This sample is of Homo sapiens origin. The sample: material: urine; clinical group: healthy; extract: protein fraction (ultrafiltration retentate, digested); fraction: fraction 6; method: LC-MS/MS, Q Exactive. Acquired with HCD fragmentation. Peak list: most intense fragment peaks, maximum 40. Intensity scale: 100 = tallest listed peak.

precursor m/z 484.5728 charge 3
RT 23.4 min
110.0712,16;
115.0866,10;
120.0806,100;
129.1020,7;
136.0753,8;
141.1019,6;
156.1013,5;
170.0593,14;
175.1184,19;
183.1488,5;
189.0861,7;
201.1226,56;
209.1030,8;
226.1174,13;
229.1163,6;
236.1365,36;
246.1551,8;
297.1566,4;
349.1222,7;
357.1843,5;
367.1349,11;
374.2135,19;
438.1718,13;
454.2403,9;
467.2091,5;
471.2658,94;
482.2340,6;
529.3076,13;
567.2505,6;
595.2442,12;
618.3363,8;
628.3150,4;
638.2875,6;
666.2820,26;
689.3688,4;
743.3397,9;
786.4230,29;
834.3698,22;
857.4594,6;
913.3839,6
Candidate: DINDHAPAFPQAR - 0.99
Modifications: none
Formula: C63H94N20O20
Monoisotopic mass: 1450.6953 Da
Intensity explained: 83%
Protein match: Protocadherin-16 (DCHS1, Q96JQ0)
Protein positions: 135-147
Species: Homo sapiens
Neutral mass: 1450.697 Da
Residues the ladder does not order: D1-I2, N3-H5
Peak assignments:
110.0712,16 imm H;
115.0866,10 ?;
120.0806,100 imm F;
129.1020,7 ?;
136.0753,8 ?;
141.1019,6 ?;
156.1013,5 ?;
170.0593,14 ?;
175.1184,19 y1;
183.1488,5 ?;
189.0861,7 ?;
201.1226,56 a2;
209.1030,8 internal HA;
226.1174,13 internal PQ;
229.1163,6 b2;
236.1365,36 y4^2+;
246.1551,8 y2;
297.1566,4 internal PQA;
349.1222,7 ?;
357.1843,5 y3-NH3;
367.1349,11 internal NDH;
374.2135,19 y3;
438.1718,13 internal NDHA;
454.2403,9 y4-NH3;
467.2091,5 ?;
471.2658,94 y4;
482.2340,6 ?;
529.3076,13 ?;
567.2505,6 a5;
595.2442,12 b5;
618.3363,8 y5;
628.3150,4 ?;
638.2875,6 a6;
666.2820,26 b6;
689.3688,4 y6;
743.3397,9 ?;
786.4230,29 y7;
834.3698,22 b8;
857.4594,6 y8;
913.3839,6 ?